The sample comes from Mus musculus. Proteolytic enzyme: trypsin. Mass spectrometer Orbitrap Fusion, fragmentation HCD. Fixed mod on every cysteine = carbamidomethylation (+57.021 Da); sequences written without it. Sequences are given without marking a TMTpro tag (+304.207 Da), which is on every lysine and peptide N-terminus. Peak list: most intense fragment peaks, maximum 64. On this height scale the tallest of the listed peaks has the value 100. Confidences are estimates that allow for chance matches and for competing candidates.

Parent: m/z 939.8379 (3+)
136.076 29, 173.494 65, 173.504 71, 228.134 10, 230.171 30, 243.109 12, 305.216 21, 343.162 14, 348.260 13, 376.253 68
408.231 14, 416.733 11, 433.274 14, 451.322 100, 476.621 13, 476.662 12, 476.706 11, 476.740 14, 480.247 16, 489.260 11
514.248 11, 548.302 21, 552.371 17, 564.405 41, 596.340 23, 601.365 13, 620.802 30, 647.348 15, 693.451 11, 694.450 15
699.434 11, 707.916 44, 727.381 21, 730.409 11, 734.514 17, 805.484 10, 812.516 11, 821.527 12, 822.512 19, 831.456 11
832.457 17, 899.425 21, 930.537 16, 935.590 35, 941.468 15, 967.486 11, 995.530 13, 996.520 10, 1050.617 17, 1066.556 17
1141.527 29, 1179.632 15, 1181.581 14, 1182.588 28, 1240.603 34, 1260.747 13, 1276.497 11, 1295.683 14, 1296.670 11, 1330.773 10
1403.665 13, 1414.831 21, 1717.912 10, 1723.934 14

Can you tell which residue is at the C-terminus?
Lysine (K)

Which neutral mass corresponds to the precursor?
The m/z less the proton mass (1.00728), all multiplied by 3, is 2816.492 Da.

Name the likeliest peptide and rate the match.
YQMGDQNVYPGPIDNSGLLK - fairly confident, 90%

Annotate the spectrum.
y1+ at 451.322, y2+ at 564.405, y4+ at 734.514, y6+ at 935.590, y7+ at 1050.617, y9+ at 1260.747, y11+ at 1414.831, y11++ at 707.916, b2+ at 596.340, b3+ at 727.381, b5+ at 899.425, b7+ at 1141.527, b8+ at 1240.603, b9+ at 1403.665, IDN internal at 343.162, PGPID internal at 480.247, imm Y at 136.076, intact tag at 305.216

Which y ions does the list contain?
y1, y2, y4, y6, y7, y9 and y11.

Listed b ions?
b2, b3, b5, b7, b8 and b9.

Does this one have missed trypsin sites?
Zero.

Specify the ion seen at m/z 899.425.
The signal at m/z 899.425 corresponds to b5+, namely the first 5 residues (YQMGD), charge 1+.